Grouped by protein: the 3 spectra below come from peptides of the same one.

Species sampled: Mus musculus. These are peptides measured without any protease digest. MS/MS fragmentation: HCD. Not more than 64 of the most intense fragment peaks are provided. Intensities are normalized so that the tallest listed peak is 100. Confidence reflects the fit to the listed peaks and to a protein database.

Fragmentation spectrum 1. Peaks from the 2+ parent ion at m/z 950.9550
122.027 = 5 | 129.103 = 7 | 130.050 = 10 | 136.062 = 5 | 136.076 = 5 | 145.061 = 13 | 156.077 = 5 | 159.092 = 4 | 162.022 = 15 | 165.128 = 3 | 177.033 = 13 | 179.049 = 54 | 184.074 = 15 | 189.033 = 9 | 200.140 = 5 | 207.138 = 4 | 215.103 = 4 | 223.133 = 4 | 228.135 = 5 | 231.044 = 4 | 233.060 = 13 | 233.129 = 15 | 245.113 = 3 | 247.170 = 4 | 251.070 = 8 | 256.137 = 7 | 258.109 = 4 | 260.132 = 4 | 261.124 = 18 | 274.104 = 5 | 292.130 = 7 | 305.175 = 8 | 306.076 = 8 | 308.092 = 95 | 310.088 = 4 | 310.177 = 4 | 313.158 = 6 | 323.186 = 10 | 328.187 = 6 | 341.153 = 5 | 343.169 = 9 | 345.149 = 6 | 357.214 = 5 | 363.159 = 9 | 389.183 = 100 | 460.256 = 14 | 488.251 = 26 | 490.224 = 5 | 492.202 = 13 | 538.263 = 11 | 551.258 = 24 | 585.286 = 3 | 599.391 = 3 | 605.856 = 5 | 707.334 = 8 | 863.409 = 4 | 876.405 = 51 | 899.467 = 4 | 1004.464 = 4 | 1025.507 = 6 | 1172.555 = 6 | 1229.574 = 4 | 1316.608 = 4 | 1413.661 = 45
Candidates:
1. PYQVPSGPAGAPPMPGGPHS (high)
Fragment matches:
389.183: b(3)
876.405: y(9)
1413.661: y(16)
488.251: b(4)
551.258: y(6)
261.124: b(2)
233.129: a(2)
460.256: a(4)
145.061: internal SG
707.334: y(16)^2+
292.130: internal YQ
1025.507: b(11)
1172.555: y(13)
136.076: imm. Y
200.140: internal QV-28
228.135: internal QV
1004.464: y(11)
1316.608: y(15)
1229.574: y(14)

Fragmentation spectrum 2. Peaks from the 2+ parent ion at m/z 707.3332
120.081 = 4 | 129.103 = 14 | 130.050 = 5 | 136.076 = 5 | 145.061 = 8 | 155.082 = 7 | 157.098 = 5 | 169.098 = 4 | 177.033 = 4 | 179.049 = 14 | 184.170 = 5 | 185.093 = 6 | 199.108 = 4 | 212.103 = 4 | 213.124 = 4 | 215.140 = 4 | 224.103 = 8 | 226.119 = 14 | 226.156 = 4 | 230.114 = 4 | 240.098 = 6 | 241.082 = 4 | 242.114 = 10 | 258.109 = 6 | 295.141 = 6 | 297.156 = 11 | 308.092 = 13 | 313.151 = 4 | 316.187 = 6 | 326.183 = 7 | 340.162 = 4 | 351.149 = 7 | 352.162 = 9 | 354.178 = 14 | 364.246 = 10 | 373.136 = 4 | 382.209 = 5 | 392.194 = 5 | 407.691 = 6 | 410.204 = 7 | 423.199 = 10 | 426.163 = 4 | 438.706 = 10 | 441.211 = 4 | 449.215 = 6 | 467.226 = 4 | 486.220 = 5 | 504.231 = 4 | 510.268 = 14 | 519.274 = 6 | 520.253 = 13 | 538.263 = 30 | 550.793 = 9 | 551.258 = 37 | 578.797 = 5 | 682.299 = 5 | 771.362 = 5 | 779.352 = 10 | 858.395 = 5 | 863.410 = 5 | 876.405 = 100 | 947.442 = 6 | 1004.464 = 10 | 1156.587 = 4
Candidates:
1. PSGPAGAPPMPGGPHS (high)
Fragment matches:
876.405: y(9)
551.258: y(6)
538.263: b(7)
510.268: a(7)
226.119: internal GPA
520.253: b(7)-18
297.156: internal PAGA
242.114: b(3)
779.352: y(8)
1004.464: y(11)
438.706: y(9)^2+
145.061: internal SG
224.103: b(3)-18
410.204: b(5)
155.082: internal GP
449.215: b(6)-18
185.093: b(2)
947.442: y(10)
863.410: b(10)
157.098: a(2)
392.194: b(5)-18
858.395: y(9)-18
682.299: y(7)
382.209: a(5)
212.103: internal PGG
340.162: y(3)
467.226: b(6)
313.151: internal SGPA
169.098: internal PA

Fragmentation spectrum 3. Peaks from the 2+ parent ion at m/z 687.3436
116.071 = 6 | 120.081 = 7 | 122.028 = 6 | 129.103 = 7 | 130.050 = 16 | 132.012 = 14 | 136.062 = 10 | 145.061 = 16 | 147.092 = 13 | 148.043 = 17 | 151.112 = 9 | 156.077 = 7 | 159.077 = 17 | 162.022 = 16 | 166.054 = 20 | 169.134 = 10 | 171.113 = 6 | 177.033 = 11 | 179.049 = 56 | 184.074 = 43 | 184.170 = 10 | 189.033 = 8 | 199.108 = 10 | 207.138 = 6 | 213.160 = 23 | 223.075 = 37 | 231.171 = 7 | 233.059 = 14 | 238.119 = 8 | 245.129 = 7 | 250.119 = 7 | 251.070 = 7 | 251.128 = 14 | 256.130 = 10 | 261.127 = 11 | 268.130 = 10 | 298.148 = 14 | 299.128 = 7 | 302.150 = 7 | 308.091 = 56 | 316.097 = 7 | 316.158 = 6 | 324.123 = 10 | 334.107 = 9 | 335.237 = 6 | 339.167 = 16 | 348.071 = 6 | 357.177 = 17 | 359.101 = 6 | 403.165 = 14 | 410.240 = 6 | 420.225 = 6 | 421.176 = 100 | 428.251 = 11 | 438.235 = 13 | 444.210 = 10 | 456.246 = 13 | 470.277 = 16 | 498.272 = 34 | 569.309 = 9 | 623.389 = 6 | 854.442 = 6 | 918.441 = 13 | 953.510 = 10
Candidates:
1. APSTVPFGPVPTGM[Oxidation] (high)
Fragment matches:
421.176: y(4)
223.075: y(2)
498.272: internal PFGPV
166.054: y(1)
148.043: y(1)-18
159.077: y(2)-64
357.177: b(4)
339.167: b(4)-18
403.165: y(4)-18
918.441: y(9)
456.246: b(5)
438.235: b(5)-18
428.251: a(5)
953.510: b(10)
324.123: y(3)
256.130: b(3)
238.119: b(3)-18
120.081: imm. F
302.150: internal PFG
854.442: b(9)

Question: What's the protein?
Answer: MAPK-interacting and spindle-stabilizing protein-like (Mapk1ip1l, Q8BH93).

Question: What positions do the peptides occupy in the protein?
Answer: APSTVPFGPVPTGM (59-72), PYQVPSGPAGAPPMPGGPHS (221-240), PSGPAGAPPMPGGPHS (225-240).

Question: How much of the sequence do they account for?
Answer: A total of 34 of 242 residues (14%).